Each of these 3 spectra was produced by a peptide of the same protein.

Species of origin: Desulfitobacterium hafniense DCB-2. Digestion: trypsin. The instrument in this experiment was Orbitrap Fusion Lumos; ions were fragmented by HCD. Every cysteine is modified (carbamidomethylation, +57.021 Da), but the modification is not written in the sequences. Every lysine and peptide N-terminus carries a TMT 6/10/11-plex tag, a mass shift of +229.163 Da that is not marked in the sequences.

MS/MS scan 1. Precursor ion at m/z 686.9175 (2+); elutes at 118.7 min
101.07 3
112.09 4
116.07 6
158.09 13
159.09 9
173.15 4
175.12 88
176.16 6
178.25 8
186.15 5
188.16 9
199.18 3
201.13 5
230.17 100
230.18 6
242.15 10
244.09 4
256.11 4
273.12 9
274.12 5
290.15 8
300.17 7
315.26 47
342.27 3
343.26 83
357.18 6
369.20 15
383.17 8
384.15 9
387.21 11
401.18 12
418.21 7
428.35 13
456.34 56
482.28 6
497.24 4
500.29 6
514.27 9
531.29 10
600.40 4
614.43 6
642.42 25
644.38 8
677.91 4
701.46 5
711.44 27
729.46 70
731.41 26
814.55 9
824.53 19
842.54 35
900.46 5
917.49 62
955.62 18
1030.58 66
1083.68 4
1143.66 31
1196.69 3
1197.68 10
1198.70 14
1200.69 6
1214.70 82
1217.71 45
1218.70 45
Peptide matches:
* LIWSILQDR (almost certain)
Fragment matches: imm(Q) (101.07), imm(R-NH3) (112.09), y1-NH3 (158.09), imm(W) (159.09), y1 (175.12), int(SI) (201.13), tag ion (230.17), int(LQ) (242.15), int(QD) (244.09), int(WS-H2O) (256.11), y2-NH3 (273.12), int(WS) (274.12), y2 (290.15), int(IW) (300.17), a1 (315.26), b1 (343.26), int(LQD) (357.18), int(IWS-H2O) (369.20), int(IWS) (387.21), y3-NH3 (401.18), y3 (418.21), a2 (428.35), b2 (456.34), int(IWSI) (500.29), y4-NH3 (514.27), y4 (531.29), a3 (614.43), b3 (642.42), y5 (644.38), prec-H2O^2+ (677.91), a4 (701.46), b4-H2O (711.44), b4 (729.46), y6 (731.41), a5 (814.55), b5-H2O (824.53), b5 (842.54), y7-NH3 (900.46), y7 (917.49), b6 (955.62), y8 (1030.58), b7 (1083.68), b8 (1198.70)

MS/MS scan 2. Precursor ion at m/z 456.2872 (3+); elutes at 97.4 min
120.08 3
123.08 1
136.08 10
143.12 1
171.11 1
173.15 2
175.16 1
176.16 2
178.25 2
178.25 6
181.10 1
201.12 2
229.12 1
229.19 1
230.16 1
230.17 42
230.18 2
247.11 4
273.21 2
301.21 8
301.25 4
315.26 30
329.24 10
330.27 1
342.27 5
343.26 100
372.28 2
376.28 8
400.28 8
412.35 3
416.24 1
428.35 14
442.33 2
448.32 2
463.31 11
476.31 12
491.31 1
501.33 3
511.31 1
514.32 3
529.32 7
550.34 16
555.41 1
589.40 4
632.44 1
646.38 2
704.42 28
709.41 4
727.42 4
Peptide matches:
* VFIDISSK (almost certain)
Fragment matches: imm(F) (120.08), tag ion (230.17), a1 (301.25), b1 (329.24), y1 (376.28), a2 (448.32), y2 (463.31), b2 (476.31), y3 (550.34), b3 (589.40), b4 (704.42)

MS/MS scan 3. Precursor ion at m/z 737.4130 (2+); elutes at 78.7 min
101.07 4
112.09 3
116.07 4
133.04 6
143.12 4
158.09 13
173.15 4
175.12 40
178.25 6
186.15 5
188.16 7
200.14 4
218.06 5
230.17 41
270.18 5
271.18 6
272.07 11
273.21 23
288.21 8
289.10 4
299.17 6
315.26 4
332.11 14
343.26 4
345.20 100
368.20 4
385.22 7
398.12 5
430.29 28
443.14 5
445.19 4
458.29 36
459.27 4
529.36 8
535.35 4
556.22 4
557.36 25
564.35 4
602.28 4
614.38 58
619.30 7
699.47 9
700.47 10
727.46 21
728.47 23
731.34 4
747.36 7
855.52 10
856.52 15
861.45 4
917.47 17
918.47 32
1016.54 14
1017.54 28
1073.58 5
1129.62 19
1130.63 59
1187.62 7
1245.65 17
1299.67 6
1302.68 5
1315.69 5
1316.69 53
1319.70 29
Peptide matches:
* DIVGIQCGNLR (almost certain)
Fragment matches: imm(Q) (101.07), imm(R-NH3) (112.09), imm(C(cam)) (133.04), y1-NH3 (158.09), y1 (175.12), int(CG) (218.06), tag ion (230.17), int(IVG) (270.18), y2-NH3 (271.18), y2 (288.21), int(QC) (289.10), int(GIQ) (299.17), int(CGN) (332.11), b1 (345.20), y3-NH3 (385.22), a2 (430.29), int(CGNL) (445.19), b2 (458.29), y4 (459.27), a3 (529.36), b3 (557.36), y5-NH3 (602.28), b4 (614.38), y5 (619.30), a5 (699.47), b5 (727.46), y6 (747.36), b6 (855.52), y8 (917.47), y9 (1016.54), y10 (1129.62)

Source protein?
Uncharacterized protein (Dhaf_0837, B8FX14).

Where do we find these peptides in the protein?
LIWSILQDR (29-37), VFIDISSK (121-128), DIVGIQCGNLR (195-205).

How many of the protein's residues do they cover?
Covered: 28 of 234 residues = 12%.